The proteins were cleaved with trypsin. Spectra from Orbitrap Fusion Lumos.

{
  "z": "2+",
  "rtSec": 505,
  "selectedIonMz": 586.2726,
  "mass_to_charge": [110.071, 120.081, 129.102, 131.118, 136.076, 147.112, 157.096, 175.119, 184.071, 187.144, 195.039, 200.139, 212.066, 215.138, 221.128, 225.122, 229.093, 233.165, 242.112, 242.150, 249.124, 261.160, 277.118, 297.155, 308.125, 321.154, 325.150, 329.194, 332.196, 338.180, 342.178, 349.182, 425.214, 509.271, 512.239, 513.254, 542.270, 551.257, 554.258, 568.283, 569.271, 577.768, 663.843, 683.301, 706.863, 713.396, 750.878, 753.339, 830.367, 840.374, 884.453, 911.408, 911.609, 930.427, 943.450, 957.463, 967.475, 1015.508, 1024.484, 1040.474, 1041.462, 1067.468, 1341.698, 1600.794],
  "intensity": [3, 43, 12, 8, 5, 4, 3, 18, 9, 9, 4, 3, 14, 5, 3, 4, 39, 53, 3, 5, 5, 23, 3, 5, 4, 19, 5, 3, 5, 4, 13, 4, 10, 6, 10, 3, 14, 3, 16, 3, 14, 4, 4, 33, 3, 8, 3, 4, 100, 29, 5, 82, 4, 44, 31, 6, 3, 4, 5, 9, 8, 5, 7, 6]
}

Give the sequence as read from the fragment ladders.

The precursor, m/z 586.2726 with charge state 2+, has neutral mass 1170.531 Da.

y series | from C-terminus | start H2O + H+ (19.018):
y1 175.119: +156.101 = R
y2 338.180: +163.061 = Y
y3 425.214: +87.034 = S
y4 554.258: +129.044 = E
y5 683.301: +129.043 = E
y6 830.367: +147.066 = F
y7 943.450: +113.083 = L/I
Difference between MH+ and the last y ion: 228.09 = a mass that would fit M + P, or N + N

In the b series, reading runs from the N-terminus and begins at a proton (1.007):
b2 229.093: +228.086 = a mass that would fit M + P, or N + N
b3 342.178: +113.085 = L/I

What the steps support is <gap 228.086>LFEESYR; they leave the rest open. Leu and Ile weigh the same, so both are written L.

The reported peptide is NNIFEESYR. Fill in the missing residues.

- NN: calculated 228.086, observed 228.086
Whole peptide: calculated 1170.531 Da, measured 1170.531.

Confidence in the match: almost certain, 99%
Explained peaks: 120.081 = imm F, 136.076 = imm Y, 175.119 = y1, 212.066 = b2-17, 229.093 = b2, 233.165 = internal-IF-28, 249.124 = internal-FE-28, 261.160 = internal-IF, 277.118 = internal-FE, 321.154 = y2-17, 325.150 = b3-17, 338.180 = y2, 342.178 = b3, 425.214 = y3, 554.258 = y4, 683.301 = y5, 830.367 = y6, 943.450 = y7, 1040.474 = y8-17